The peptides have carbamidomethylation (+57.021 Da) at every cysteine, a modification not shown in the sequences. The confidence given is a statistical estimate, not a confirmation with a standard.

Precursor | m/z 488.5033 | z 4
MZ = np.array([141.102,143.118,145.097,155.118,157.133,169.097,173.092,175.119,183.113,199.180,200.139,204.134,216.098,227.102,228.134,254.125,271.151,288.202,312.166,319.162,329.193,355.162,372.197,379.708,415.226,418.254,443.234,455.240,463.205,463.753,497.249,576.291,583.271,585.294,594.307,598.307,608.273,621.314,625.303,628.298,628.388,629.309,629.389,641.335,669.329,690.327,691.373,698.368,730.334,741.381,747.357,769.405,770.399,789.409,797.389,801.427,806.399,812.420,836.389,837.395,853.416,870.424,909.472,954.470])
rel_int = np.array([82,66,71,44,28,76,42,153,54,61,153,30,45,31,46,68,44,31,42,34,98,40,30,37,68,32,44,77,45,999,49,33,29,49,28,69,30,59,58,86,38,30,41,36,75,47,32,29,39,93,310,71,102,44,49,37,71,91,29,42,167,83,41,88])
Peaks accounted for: y8^2+ = 463.753 | y1 = 175.119 | y3 = 329.193 | y6-17 = 741.381 | y7-17 = 812.420 | y5-17 = 628.298 | int PA-28 = 141.102 | y8-17^2+ = 455.240 | int PA = 169.097 | b6 = 669.329 | a2 = 145.097 | y7^2+ = 415.226 | int NRPE = 497.249 | b7 = 797.389 | int TN = 216.098 | int NR = 271.151 | b4 = 443.234 | b2 = 173.092 | y3-17 = 312.166 | y8-17 = 909.472 | int PEQ = 355.162 | y6^2+ = 379.708 | a6 = 641.335 | int PE = 227.102 | int TNR = 372.197 | int PEQLD = 583.271
Match: ATNRPEQLDPALCRPGR
Chance of being right: 99%
PTMs: only the fixed ones
Elemental formula: C80H135N29O26S
Precursor error: -0.7 ppm
Backbone bonds with an ion: 9 of 16
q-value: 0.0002
From protein: Cell division control protein 48 (MMYC01_207717, A0A175VYV0)
Location: 643-659
Species: Madurella mycetomatis
Observed mass: 1949.984 Da
Peptide ends: one end was not made by the enzyme

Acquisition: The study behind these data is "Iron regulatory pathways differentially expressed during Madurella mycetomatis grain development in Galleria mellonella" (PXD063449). The material is from Madurella mycetomatis. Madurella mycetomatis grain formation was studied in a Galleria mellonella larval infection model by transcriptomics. Sample conditions: strain: MM55; material: mycelia; treatment: iron limitation; time: 7 days; medium: iron-deplete yeast nitrogen base with glucose and glutamine, pH 6.5; extract: SDS lysate, FASP tryptic digest. Cleavage enzyme: trypsin. Instrument = Q Exactive; fragmentation = HCD.